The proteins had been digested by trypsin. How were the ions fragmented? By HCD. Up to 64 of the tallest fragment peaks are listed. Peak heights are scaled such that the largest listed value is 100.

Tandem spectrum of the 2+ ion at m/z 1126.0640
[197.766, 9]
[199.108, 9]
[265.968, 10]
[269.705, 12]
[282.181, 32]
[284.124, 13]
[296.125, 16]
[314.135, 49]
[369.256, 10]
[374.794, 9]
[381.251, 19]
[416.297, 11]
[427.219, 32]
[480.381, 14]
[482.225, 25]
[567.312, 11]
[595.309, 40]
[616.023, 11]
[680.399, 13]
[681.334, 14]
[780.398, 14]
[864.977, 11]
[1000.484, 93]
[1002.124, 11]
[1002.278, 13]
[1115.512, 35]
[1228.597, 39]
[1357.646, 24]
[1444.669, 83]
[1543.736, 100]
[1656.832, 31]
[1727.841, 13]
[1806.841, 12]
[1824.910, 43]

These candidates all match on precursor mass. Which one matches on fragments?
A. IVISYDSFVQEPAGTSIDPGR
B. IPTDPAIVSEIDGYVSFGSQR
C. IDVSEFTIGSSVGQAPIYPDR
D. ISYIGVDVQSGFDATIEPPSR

Best fit: B
Counting the matched b and y ions gives 0 for A, 13 for B, 0 for C and 0 for D.

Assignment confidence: near certain
Assignments:
681.33 y6
780.40 y7
1000.48 y9
1115.51 y10
1228.60 y11
1357.65 y12
1444.67 y13
1543.74 y14
1656.83 y15
1727.84 y16
1824.91 y17
427.22 b4
595.31 b6
567.31 a6
199.11 internal PT
282.18 internal PAI
284.12 internal DPA
296.13 internal PTD-H2O
314.14 internal PTD
381.25 internal PAIV
482.23 internal PTDPA